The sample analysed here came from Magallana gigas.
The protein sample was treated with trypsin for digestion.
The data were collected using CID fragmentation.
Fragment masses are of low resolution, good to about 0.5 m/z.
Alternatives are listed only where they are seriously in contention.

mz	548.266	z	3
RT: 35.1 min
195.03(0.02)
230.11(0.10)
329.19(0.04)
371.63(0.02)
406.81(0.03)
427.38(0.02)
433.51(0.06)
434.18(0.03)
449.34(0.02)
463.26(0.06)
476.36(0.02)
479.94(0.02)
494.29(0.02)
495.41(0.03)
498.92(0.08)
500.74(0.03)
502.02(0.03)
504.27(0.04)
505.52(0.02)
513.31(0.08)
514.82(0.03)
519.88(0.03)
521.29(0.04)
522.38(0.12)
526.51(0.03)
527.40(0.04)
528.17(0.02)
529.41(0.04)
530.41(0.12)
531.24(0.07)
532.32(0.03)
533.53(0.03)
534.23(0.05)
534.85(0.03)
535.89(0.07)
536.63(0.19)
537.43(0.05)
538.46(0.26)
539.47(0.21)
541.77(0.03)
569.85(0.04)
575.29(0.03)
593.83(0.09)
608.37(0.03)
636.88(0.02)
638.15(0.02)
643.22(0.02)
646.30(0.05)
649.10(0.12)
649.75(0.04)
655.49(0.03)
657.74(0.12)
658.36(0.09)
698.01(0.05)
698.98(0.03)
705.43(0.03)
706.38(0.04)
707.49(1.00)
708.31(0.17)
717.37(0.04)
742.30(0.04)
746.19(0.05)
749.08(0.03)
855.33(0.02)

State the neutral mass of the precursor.
1641.776 Da. Working: subtract the proton mass 1.00728 from the m/z, then multiply by 3.

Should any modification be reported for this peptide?
No, none.

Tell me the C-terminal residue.
Lysine [K].

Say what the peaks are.
655.49	y_6
742.30	y_7 +S
593.83	y_10++ +WEE
657.74	y_11++ +Q
707.49	y_12++ +V
230.11	b_2 +TQ
329.19	b_3 +V
643.22	b_5 +QW

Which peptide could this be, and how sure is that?
TQVQWEESGQHVSK
Match probability: 0.99
Runners-up: none

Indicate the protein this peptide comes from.
BolA-like protein 1 (A0A8W8JZ94), residues 101 to 114; it is shared, with other genes numbering 1.

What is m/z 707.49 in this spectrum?
m/z 707.49 is y_12++: the last 12 residues (VQWEESGQHVSK), charge 2+.